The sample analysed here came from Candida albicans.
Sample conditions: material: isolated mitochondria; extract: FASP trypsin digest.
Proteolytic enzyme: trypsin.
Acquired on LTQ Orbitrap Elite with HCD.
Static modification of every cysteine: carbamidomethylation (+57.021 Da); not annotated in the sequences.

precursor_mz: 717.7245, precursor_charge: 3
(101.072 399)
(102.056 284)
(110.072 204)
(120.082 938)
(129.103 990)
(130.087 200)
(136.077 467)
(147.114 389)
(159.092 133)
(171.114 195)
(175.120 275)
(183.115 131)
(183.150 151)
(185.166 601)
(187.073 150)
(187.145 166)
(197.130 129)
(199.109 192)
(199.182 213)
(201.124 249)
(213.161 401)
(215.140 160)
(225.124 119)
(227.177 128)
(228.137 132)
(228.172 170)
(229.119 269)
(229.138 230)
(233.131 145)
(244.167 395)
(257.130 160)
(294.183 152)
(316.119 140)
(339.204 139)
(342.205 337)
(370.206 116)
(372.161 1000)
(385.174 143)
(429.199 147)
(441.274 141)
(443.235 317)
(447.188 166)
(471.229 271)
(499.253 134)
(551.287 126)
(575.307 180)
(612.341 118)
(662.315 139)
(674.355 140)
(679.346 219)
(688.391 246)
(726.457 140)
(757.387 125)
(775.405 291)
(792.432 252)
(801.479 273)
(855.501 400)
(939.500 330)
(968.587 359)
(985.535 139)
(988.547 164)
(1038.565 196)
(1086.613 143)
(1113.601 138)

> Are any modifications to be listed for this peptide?
Negative.

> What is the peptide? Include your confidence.
VKPYADTPIQVFLQQEFK
Chance of being right: 99%
Alternative assignments: nothing close

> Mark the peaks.
101.072 imm. Q; 102.056 imm. E; 120.082 imm. F; 129.103 y1-H2O; 130.087 y1-NH3; 136.077 imm. Y; 147.114 y1; 228.172 b2; 294.183 y2; 339.204 internal-PIQ; 385.174 internal-ADTP; 447.188 internal-PYAD; 499.253 internal-LQQE; 551.287 y4; 575.307 y9-NH3++; 662.315 y5-NH3; 674.355 b6; 679.346 y5; 757.387 b7-H2O; 775.405 b7; 792.432 y6; 939.500 y7; 985.535 b9; 1038.565 y8; 1113.601 b10

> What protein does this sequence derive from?
Rab proteins geranylgeranyltransferase component A (MRS6, O93831), residues 173 to 190.

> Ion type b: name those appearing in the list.
b2, b6, b7, b9 and b10.

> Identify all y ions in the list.
y1, y2, y4, y5, y6, y7 and y8.